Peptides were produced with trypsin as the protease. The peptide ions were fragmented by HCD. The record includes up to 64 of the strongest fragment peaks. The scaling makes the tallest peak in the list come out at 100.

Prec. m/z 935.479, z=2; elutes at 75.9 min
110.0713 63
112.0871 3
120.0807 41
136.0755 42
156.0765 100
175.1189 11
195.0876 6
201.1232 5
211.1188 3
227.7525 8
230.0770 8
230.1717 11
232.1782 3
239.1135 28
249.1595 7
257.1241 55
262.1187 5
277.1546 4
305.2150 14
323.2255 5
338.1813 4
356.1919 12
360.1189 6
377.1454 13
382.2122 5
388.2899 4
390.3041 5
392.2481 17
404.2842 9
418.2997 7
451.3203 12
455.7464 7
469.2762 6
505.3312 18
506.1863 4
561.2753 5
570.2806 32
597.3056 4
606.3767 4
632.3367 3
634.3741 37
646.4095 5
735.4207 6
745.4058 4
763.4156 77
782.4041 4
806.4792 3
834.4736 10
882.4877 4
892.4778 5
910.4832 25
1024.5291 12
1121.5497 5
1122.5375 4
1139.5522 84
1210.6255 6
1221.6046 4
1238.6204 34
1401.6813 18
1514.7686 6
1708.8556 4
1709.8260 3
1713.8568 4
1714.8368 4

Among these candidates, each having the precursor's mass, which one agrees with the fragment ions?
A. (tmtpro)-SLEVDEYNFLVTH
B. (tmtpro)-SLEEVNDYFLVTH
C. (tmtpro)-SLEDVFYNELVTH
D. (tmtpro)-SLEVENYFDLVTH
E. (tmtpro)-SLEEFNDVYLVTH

E
Ion matches (b and y): 9 for A, 10 for B, 11 for C, 9 for D and 15 for E.

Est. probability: 0.99
Marked peaks: y1 = 156.0765 | y2 = 257.1241 | y3 = 356.1919 | y4 = 469.2762 | y5 = 632.3367 | b1 = 392.2481 | b2 = 505.3312 | b3 = 634.3741 | b4 = 763.4156 | b5 = 910.4832 | b6 = 1024.5291 | b7 = 1139.5522 | b8 = 1238.6204 | b9 = 1401.6813 | b10 = 1514.7686 | y2-H2O = 239.1135 | y3-H2O = 338.1813 | b4-H2O = 745.4058 | b5-H2O = 892.4778 | b7-H2O = 1121.5497 | b8-NH3 = 1221.6046 | a3 = 606.3767 | a4 = 735.4207 | a5 = 882.4877 | a8 = 1210.6255 | internal-VT = 201.1232 | internal-ND = 230.0770 | internal-YL-CO = 249.1595 | internal-FN = 262.1187 | internal-YL = 277.1546 | internal-FND = 377.1454 | internal-EFND = 506.1863 | imm. H = 110.0713 | imm. F = 120.0807 | imm. Y = 136.0755 | cleaved tag = 305.2150